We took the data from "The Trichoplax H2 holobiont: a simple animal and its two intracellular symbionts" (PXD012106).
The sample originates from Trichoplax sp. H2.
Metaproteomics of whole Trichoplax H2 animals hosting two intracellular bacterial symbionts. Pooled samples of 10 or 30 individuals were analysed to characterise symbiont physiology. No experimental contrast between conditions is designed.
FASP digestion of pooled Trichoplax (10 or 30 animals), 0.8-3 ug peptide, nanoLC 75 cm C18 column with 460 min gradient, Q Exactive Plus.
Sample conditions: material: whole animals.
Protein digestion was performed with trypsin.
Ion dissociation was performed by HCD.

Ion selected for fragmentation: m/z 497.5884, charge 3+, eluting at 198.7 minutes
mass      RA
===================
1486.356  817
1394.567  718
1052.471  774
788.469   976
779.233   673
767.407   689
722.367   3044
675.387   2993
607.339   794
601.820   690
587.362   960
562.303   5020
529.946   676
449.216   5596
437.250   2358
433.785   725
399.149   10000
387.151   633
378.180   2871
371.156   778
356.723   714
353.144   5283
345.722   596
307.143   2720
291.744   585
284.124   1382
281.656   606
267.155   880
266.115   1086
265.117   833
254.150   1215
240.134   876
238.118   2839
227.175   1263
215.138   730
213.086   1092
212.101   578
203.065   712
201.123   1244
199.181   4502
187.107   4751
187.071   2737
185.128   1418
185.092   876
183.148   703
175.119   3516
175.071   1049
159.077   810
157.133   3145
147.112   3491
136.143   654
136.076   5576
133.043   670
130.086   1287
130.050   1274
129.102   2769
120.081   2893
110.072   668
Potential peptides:
- DSTTNPSLILAAC[+57.0215]K	very strong
Chemical formula: C62H107N17O23S
Calculated monoisotopic mass: 1489.7446 Da
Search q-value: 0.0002
Protein: Transaldolase (TRIADDRAFT_38460, B3SBL6)
Observed mass: 1489.743 Da
Residues whose order the peaks leave open: D1-S2, T3-S7
Peaks accounted for:
147.112: y(1)
307.143: y(2)
378.180: y(3)
449.216: y(4)
562.303: y(5)
281.656: y(5)^2
675.387: y(6)
788.469: y(7)
203.065: b(2)
129.102: y(1)-H2O
130.086: y(1)-NH3
387.151: b(4)-H2O
175.071: a(2)
133.043: imm C(cam)